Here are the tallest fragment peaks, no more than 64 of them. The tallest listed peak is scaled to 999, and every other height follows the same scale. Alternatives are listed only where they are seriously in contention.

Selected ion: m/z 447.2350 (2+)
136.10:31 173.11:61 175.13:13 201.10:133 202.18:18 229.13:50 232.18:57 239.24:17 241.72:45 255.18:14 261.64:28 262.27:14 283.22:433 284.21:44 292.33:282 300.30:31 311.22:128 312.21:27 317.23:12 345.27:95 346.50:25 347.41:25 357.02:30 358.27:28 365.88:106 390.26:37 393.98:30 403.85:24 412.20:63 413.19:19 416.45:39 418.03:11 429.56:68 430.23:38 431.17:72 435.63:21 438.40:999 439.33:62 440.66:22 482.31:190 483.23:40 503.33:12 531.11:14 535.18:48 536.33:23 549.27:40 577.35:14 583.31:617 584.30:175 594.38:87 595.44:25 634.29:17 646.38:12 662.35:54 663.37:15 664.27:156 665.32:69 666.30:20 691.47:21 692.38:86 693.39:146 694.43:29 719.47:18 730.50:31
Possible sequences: {"YFTHLGR": "99%"}
Bond coverage: 6 of 6 | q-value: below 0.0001 | Neutral mass: 892.455 Da | Residues whose order the peaks leave open: none
Fragment annotation:
  175.13 y1+
  232.18 y2+
  241.72 y4++
  283.22 a2+
  292.33 y5++
  311.22 b2+
  345.27 y3+
  365.88 y6++
  412.20 b3+
  413.19 b3+ isotope
  438.40 p-H2O++
  482.31 y4+
  483.23 y4+ isotope
  549.27 b4+
  583.31 y5+
  584.30 y5+ isotope
  662.35 b5+
  663.37 b5+ isotope
  730.50 y6+

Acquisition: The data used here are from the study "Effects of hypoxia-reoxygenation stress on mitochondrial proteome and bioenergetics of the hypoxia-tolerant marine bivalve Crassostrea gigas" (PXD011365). The sample comes from Magallana gigas. Recorded for this sample: material: gill mitochondria; extract: phosphoprotein-enriched mitochondrial proteins. enzyme=trypsin. Fragment tolerance: 0.5 m/z.